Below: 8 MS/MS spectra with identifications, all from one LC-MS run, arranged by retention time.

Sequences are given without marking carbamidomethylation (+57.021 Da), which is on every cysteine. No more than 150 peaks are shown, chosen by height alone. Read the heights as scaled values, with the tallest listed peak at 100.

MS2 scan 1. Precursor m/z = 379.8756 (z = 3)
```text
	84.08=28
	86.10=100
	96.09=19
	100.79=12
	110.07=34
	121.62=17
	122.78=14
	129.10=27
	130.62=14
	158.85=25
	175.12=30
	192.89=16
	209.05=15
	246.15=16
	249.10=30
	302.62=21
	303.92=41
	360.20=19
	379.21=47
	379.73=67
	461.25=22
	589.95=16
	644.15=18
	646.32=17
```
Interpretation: IQHIANTNAR 99%
Calculated monoisotopic mass: 1136.6051 Da
From protein: Eisosome protein 1 (ASPBRDRAFT_45014, A0A1L9UGF9)
Taxon: Aspergillus brasiliensis
Order not fixed by the main ion series: I1-I4, A5-N6
What each peak is:
86.10	imm. L/I
110.07	imm. H
175.12	y1+
246.15	y2+
360.20	y3+
379.21	QHI internal
461.25	y4+
646.32	y6+

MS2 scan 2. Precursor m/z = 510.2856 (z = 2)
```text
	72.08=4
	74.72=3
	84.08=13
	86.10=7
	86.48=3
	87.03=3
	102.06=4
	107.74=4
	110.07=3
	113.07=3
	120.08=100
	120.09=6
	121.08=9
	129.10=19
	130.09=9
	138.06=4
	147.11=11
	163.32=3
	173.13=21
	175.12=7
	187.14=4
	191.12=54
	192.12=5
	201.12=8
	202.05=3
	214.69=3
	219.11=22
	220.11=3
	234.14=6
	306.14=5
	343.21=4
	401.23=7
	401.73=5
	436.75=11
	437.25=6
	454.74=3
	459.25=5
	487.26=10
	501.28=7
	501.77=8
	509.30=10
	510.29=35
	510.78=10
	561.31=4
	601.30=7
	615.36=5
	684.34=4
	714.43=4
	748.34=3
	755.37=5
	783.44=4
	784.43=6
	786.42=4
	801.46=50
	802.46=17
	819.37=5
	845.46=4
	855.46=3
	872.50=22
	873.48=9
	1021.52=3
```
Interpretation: FASVRPQSK 99%
Calculated monoisotopic mass: 1018.5560 Da
From protein: Enoyl reductase (ER) domain-containing protein (ASPBRDRAFT_28578, A0A1L9UNP7)
Taxon: Aspergillus brasiliensis
Order not fixed by the main ion series: P6-Q7
What each peak is:
72.08	imm. V
84.08	imm. K-NH3
120.08	imm. F
121.08	imm. F 13C
129.10	y1-H2O+
130.09	y1-NH3+
147.11	y1+
191.12	a2+
192.12	a2+ 13C
219.11	b2+
220.11	b2+ 13C
234.14	y2+
306.14	b3+
343.21	SVR internal
401.23	y7++
401.73	y7++ 13C
436.75	y8++
437.25	y8++ 13C
459.25	y4+
501.28	p-H2O++
501.77	p-NH3++
510.29	p++
561.31	b5+
615.36	y5+
714.43	y6+
783.44	y7-H2O+
784.43	y7-NH3+
786.42	b7+
801.46	y7+
802.46	y7+ 13C
872.50	y8+

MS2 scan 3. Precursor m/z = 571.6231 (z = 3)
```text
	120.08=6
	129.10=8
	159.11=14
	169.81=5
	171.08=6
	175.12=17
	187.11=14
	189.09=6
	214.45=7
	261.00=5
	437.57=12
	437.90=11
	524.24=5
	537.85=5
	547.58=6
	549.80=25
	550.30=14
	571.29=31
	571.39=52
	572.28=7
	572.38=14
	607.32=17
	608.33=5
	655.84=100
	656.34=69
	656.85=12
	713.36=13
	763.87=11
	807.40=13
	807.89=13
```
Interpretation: VSTDPDEANTARPAIR 90%
Calculated monoisotopic mass: 1711.8489 Da
From protein: D-xylose 1-dehydrogenase (NADP(+), D-xylono-1,5-lactone-forming) (ASPBRDRAFT_176823, A0A1L9UN42)
Taxon: Aspergillus brasiliensis
Order not fixed by the main ion series: E7-I15
What each peak is:
159.11	a2+
171.08	ST-H2O internal
175.12	y1+
187.11	b2+
189.09	ST internal
549.80	y10++
550.30	y10++ 13C
607.32	y11++
655.84	y12++
656.34	y12++ 13C
656.85	y12++ 13C2
713.36	y13++
763.87	y14++
807.40	y15++
807.89	y15++ 13C

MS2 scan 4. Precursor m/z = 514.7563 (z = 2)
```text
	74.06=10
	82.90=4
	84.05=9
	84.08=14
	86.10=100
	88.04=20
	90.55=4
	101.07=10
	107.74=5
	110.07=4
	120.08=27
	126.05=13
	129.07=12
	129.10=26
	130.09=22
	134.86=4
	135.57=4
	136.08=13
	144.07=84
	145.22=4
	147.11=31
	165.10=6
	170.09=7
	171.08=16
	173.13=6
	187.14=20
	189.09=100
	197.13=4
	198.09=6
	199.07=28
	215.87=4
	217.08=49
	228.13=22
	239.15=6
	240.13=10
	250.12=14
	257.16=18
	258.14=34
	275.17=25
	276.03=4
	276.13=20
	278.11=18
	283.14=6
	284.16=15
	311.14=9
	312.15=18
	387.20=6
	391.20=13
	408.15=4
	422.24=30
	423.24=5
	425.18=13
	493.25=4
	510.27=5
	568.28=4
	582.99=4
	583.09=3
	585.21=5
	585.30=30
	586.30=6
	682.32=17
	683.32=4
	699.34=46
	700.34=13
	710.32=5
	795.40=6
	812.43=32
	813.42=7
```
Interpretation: DTLNYFQK 99%
Calculated monoisotopic mass: 1027.4975 Da
From protein: Nephrocystin 3-like N-terminal domain-containing protein (ASPBRDRAFT_211648, A0A1L9U3L0)
Taxon: Aspergillus brasiliensis
Order not fixed by the main ion series: D1-T2
What each peak is:
74.06	imm. T
84.05	imm. Q-NH3
84.08	imm. K-NH3
86.10	imm. L/I
88.04	a1+
101.07	imm. Q
120.08	imm. F
129.10	y1-H2O+
130.09	y1-NH3+
136.08	imm. Y
147.11	y1+
189.09	a2+
199.07	b2-H2O+
217.08	b2+
228.13	LN internal
250.12	NY-CO internal
257.16	y2-H2O+
258.14	y2-NH3+
275.17	y2+
276.13	FQ internal
278.11	NY internal
283.14	YF-CO internal
311.14	YF internal
312.15	b3-H2O+
391.20	LNY internal
422.24	y3+
423.24	y3+ 13C
425.18	NYF internal
585.30	y4+
586.30	y4+ 13C
682.32	y5-NH3+
683.32	y5-NH3+ 13C
699.34	y5+
700.34	y5+ 13C
795.40	y6-NH3+
812.43	y6+

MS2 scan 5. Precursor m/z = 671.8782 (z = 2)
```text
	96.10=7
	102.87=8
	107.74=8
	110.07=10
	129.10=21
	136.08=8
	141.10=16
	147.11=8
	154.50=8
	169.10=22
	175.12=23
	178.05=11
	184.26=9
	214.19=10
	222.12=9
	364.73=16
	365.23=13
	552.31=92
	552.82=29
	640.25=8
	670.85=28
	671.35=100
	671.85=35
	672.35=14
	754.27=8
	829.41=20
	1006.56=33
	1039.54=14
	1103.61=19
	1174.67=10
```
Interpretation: APAPPANLPLPER 90%
Calculated monoisotopic mass: 1341.7405 Da
From protein: Endoplasmic reticulum protein (ASPBRDRAFT_42081, A0A1L9ULF3)
Taxon: Aspergillus brasiliensis
Order not fixed by the main ion series: A1-P2, P5-E12
What each peak is:
141.10	a2+
169.10	b2+
175.12	y1+
222.12	b3-H2O+
552.31	y10++
552.82	y10++ 13C
1006.56	y9+
1103.61	y10+
1174.67	y11+

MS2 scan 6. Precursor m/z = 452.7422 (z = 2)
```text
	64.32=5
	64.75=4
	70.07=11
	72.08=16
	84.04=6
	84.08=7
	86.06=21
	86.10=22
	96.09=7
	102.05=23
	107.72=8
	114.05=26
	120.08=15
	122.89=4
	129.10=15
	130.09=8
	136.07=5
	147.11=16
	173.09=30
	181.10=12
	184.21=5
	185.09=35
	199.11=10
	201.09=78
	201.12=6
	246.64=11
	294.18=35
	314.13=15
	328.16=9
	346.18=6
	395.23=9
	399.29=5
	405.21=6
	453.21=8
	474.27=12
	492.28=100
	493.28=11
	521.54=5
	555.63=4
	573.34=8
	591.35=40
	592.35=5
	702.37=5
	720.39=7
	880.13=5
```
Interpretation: [Acetyl]-AAEVPTFK 99%
Calculated monoisotopic mass: 903.4702 Da
From protein: GTP-binding nuclear protein (ASPBRDRAFT_40949, A0A1L9UNS6)
Taxon: Aspergillus brasiliensis
Order not fixed by the main ion series: none
What each peak is:
70.07	imm. P
72.08	imm. V
84.04	imm. E-H2O
84.08	imm. K-NH3
86.06	a1+
102.05	imm. E
114.05	b1+
120.08	imm. F
129.10	y1-H2O+
130.09	y1-NH3+
147.11	y1+
173.09	AE-CO internal
181.10	PT-H2O internal
185.09	b2+
199.11	PT internal
201.09	AE internal
246.64	y4++
294.18	y2+
314.13	b3+
328.16	PTF-H2O internal
346.18	PTF internal
395.23	y3+
474.27	y4-H2O+
492.28	y4+
493.28	y4+ 13C
573.34	y5-H2O+
591.35	y5+
592.35	y5+ 13C
720.39	y6+

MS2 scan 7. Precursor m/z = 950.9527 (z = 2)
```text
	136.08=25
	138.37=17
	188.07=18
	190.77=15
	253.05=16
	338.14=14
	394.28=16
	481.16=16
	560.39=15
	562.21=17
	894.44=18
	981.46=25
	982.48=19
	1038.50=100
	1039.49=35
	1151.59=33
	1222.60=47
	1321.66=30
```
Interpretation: DSYDVVAIGSGYGGGVAASR 90%
Calculated monoisotopic mass: 1899.8963 Da
From protein: Cholesterol oxidase (ASPBRDRAFT_204420, A0A1L9URA2)
Taxon: Aspergillus brasiliensis
Order not fixed by the main ion series: D1-D4, G11-R20
What each peak is:
136.08	imm. Y
338.14	a3+
481.16	b4+
562.21	b5-H2O+
894.44	y10+
981.46	y11+
1038.50	y12+
1039.49	y12+ 13C
1151.59	y13+
1222.60	y14+
1321.66	y15+

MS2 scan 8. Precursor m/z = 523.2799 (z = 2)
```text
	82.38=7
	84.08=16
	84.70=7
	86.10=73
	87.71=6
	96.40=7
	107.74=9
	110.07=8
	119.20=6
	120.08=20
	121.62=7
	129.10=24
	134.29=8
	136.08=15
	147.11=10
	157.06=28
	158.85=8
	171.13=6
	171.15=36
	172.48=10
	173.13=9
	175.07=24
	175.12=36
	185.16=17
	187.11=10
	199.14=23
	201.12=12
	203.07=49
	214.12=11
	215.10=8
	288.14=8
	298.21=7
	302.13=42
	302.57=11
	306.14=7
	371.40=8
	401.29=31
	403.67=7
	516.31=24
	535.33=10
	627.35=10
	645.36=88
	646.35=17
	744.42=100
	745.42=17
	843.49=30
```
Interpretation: SDVVEDLLR 99%
Calculated monoisotopic mass: 1044.5451 Da
From protein: Clathrin heavy chain (ASPBRDRAFT_75887, A0A1L9UI58)
Taxon: Aspergillus brasiliensis
Order not fixed by the main ion series: S1-D2
What each peak is:
86.10	imm. L/I
171.15	VV-CO internal
175.07	a2+
175.12	y1+
187.11	DV-CO internal
199.14	VV internal
203.07	b2+
215.10	DV internal
302.13	b3+
401.29	y3+
516.31	y4+
627.35	y5-H2O+
645.36	y5+
744.42	y6+
745.42	y6+ 13C
843.49	y7+

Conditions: Species of origin: Aspergillus brasiliensis CBS 101740. Proteins briefly migrated in SDS-PAGE, excised as a single band, cysteines alkylated, trypsin digested; label-free LC-MS/MS on a Q Exactive HF. Experimental condition: strain: CBS 101740; material: conidia; treatment: pulsed light; dose: 1.24 J/cm2. Cleaved with trypsin. The instrument used was Q Exactive HF.